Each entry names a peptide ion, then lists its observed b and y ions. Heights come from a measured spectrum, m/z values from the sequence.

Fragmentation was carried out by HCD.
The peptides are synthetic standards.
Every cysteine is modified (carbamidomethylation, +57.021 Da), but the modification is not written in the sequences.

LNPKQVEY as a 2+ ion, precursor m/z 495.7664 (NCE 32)
182.081 <100> y1
228.134 <76> b2
311.124 <4> y2
382.203 <27> y6^2+
453.282 <38> b4
538.251 <6> y4
581.341 <11> b5
666.346 <9> y5
680.409 <10> b6
763.398 <85> y6
809.452 <9> b7
877.441 <5> y7

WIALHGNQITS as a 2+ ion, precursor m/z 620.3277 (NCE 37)
106.050 <12> y1
207.098 <64> y2
300.171 <34> b2
371.208 <22> b3
396.711 <24> b7^2+
460.741 <8> b8^2+
484.292 <6> b4
678.372 <16> b6
756.363 <7> y7
792.415 <40> b7
920.474 <100> b8
940.485 <10> y9
1033.558 <9> b9
1053.569 <4> y10

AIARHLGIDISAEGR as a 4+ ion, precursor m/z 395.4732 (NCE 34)
175.119 <15> y1
185.128 <7> b2
216.614 <1> y4^2+
232.140 <50> y2
275.166 <5> b5^2+
331.708 <8> b6^2+
360.219 <34> b7^2+
361.183 <52> y3
412.267 <10> b4
416.761 <9> b8^2+
432.220 <54> y4
474.275 <100> b9^2+
519.252 <25> y5
549.326 <28> b5
574.333 <1> b11^2+
662.410 <8> b6
719.431 <18> b7
832.515 <3> b8
947.542 <17> b9

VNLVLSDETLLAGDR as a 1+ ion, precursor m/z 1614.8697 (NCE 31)
175.119 <47> y1
214.119 <5> b2
327.203 <11> b3
347.167 <5> y3
418.204 <10> y4
426.271 <10> b4
531.289 <8> y5
539.355 <3> b5
644.373 <9> y6
745.420 <24> y7
870.457 <4> b8
874.463 <100> y8
971.504 <9> b9
989.490 <5> y9
1076.522 <5> y10
1084.589 <3> b10
1189.606 <3> y11
1197.672 <5> b11
1401.758 <6> y13

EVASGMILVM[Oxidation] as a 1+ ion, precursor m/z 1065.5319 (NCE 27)
166.053 <22> y1
229.118 <2> b2
265.122 <34> y2
300.155 <3> b3
378.206 <29> y3
387.187 <3> b4
444.209 <9> b5
491.290 <26> y4
575.249 <77> b6
622.330 <4> y5
679.352 <5> y6
688.333 <100> b7
766.384 <7> y7
801.417 <78> b8
837.421 <8> y8
900.486 <27> b9

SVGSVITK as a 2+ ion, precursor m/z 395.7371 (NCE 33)
147.113 <15> y1
187.108 <22> b2
244.129 <25> b3
248.160 <55> y2
361.245 <25> y3
460.313 <5> y4
547.345 <5> y5
604.366 <100> y6

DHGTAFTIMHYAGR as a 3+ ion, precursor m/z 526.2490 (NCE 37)
175.119 <15> y1
232.140 <8> y2
253.093 <94> b2
302.154 <50> y5^2+
303.178 <34> y3
310.115 <15> b3
365.661 <2> b7^2+
367.674 <15> y6^2+
411.162 <12> b4
424.216 <5> y7^2+
466.241 <100> y4
474.740 <6> y8^2+
482.199 <20> b5
548.274 <6> y9^2+
583.792 <4> y10^2+
603.300 <99> y5
629.268 <21> b6
634.316 <1> y11^2+
662.827 <3> y12^2+
730.315 <17> b7
734.340 <74> y6
843.400 <6> b8
847.424 <23> y7
948.472 <25> y8
974.440 <3> b9
1095.540 <7> y9
1166.578 <3> y10

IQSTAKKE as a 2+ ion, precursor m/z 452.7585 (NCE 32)
148.060 <15> y1
242.150 <34> b2
276.155 <25> y2
396.217 <6> y7^2+
404.250 <21> y3
475.287 <11> y4
576.335 <10> y5
663.367 <100> y6
791.426 <21> y7